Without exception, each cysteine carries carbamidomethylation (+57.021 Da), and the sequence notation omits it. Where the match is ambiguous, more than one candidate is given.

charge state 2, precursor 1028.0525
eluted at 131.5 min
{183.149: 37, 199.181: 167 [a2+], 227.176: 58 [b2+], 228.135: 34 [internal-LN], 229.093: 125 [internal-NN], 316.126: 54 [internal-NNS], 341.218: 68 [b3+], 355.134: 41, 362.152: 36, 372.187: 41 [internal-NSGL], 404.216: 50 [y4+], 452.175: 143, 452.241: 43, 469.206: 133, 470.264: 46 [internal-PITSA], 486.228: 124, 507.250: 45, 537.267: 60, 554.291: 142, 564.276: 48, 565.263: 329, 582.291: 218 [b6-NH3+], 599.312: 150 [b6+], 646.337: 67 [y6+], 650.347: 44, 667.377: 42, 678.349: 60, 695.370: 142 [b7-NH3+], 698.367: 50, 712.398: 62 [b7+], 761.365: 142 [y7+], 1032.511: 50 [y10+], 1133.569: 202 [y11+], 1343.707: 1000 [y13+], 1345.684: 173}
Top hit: ILNNSGLPITSAIDLEDAAK - high, 90%
Mods: none | Molecular formula: C89H151N23O32 | Intensity explained: 63% | From protein: Succinate--CoA ligase [GDP-forming] subunit beta, mitochondrial (SUCLG2, Q96I99) | Precursor neutral mass: 2054.090 Da | Stretches of unproven order: N4-G6, P8-I9, S11-I13, L15-E16, D17-K20

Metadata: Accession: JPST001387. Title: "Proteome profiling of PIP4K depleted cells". This sample is of Homo sapiens origin. Sample details: strain: U2OS; material: cells. The protein sample was treated with trypsin for digestion. Instrument = Q Exactive.